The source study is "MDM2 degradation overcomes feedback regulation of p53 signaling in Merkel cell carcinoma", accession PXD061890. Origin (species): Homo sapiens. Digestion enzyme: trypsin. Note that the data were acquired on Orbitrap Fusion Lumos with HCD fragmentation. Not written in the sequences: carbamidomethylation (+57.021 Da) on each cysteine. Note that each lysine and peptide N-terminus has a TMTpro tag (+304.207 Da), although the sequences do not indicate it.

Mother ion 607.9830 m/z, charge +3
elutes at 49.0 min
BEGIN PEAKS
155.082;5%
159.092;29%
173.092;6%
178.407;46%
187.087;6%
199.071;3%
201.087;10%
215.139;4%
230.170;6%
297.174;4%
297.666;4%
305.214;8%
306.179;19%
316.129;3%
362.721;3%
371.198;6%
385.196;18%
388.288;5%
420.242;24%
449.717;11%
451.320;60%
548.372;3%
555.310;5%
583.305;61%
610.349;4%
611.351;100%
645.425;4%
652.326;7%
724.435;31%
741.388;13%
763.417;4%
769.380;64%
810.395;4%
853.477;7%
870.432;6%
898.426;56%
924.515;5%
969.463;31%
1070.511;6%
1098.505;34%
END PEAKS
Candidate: DYWEAELCK
Confidence: very strong, 99%
Mods: only the fixed ones | Formula: C70[13C]14H126N14[15N]4O24S | Mass error: +0.4 ppm | Protein match: Nucleosome-remodeling factor subunit BPTF (BPTF, Q12830) | Residues: 510-518 | Measured neutral mass: 1820.927 Da | Order taken from the database: none
Marked peaks:
BEGIN PEAKS
155.082;5% unassigned
159.092;29% immonium W
173.092;6% EA-28 internal
178.407;46% unassigned
187.087;6% unassigned
199.071;3% unassigned
201.087;10% EA internal
215.139;4% unassigned
230.170;6% unassigned
297.174;4% unassigned
297.666;4% y2-17^2
305.214;8% whole tag
306.179;19% y2^2
316.129;3% WE internal
362.721;3% y3^2
371.198;6% unassigned
385.196;18% unassigned
388.288;5% unassigned
420.242;24% b1
449.717;11% unassigned
451.320;60% y1
548.372;3% unassigned
555.310;5% a2
583.305;61% b2
610.349;4% unassigned
611.351;100% y2
645.425;4% unassigned
652.326;7% unassigned
724.435;31% y3
741.388;13% a3
763.417;4% unassigned
769.380;64% b3
810.395;4% unassigned
853.477;7% y4
870.432;6% a4
898.426;56% b4
924.515;5% y5
969.463;31% b5
1070.511;6% a6
1098.505;34% b6
END PEAKS